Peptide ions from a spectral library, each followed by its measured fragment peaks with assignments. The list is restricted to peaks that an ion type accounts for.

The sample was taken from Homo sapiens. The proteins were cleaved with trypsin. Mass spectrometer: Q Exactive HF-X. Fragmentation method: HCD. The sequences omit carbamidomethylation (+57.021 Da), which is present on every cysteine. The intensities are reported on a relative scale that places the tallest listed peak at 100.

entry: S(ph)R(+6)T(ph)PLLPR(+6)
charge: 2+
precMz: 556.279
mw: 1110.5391
232.149/2 [b2-98];
261.166/10 [y2-17];
278.193/16 [y2];
391.278/4 [y3];
413.166/18 [b3-98];
423.790/9 [y7-98^2];
472.779/2 [y7^2];
507.289/100 [precursor-98^2];
601.415/41 [y5];
623.302/3 [b5-98];
684.448/5 [y6-98];
736.384/8 [b6-98]
ID confidence: confident, 99%

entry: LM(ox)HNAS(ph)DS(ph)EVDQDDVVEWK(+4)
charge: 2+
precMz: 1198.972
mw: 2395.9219
334.190/24 [b3-64];
337.218/100 [y2];
398.186/23 [b3];
448.250/53 [y3-18];
466.261/54 [y3];
512.230/41 [b4];
565.332/55 [y4];
583.268/39 [b5];
664.400/32 [y5];
767.324/19 [b7-98];
779.423/38 [y6];
894.445/24 [y7];
1019.932/35 [y17-98^2];
1022.501/39 [y8];
1137.538/53 [y9];
1149.981/79 [precursor-98^2];
1162.438/23 [b10-98];
1236.597/20 [y10];
1277.448/18 [b11-98];
1434.672/25 [y12-98];
1532.662/22 [y12];
1549.686/22 [y13-98];
1716.670/18 [y14-98]
ID confidence: confident, 99%